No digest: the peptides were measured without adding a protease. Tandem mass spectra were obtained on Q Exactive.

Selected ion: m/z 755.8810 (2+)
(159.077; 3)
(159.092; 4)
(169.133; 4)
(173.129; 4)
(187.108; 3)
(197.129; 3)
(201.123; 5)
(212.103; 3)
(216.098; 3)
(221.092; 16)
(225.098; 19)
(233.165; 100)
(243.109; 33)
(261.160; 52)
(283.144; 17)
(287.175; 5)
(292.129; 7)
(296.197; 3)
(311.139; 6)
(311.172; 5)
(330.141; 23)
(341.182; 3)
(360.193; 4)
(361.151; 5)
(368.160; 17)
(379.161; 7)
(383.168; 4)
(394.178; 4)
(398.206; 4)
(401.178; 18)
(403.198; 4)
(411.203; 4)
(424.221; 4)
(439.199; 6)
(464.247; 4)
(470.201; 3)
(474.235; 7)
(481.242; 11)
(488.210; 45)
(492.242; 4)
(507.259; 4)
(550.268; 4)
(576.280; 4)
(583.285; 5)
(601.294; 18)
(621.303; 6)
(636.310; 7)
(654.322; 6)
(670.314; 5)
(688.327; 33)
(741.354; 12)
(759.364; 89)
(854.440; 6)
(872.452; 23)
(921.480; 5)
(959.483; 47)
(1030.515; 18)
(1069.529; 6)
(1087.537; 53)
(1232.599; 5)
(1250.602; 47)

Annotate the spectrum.
159.077 is AS internal, 173.129 is SI-CO internal, 201.123 is SI internal, 216.098 is GAS internal, 221.092 is YG internal, 225.098 is y2-H2O, 233.165 is a2, 243.109 is y2, 261.160 is b2, 283.144 is FY-CO internal, 292.129 is YGA internal, 311.139 is FY internal, 330.141 is y3, 368.160 is FYG internal, 379.161 is YGAS internal, 383.168 is y4-H2O, 401.178 is y4, 424.221 is b3, 439.199 is FYGA internal, 470.201 is y5-H2O, 481.242 is b4, 488.210 is y5, 583.285 is y6-H2O, 601.294 is y6, 621.303 is b6-H2O, 670.314 is y7-H2O, 688.327 is y7, 741.354 is y8-H2O, 759.364 is y8, 854.440 is y9-H2O, 872.452 is y9, 959.483 is y10, 1030.515 is y11, 1069.529 is y12-H2O, 1087.537 is y12, 1232.599 is y13-H2O, 1250.602 is y13

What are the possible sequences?
IFYGASIASLSASHS [confident]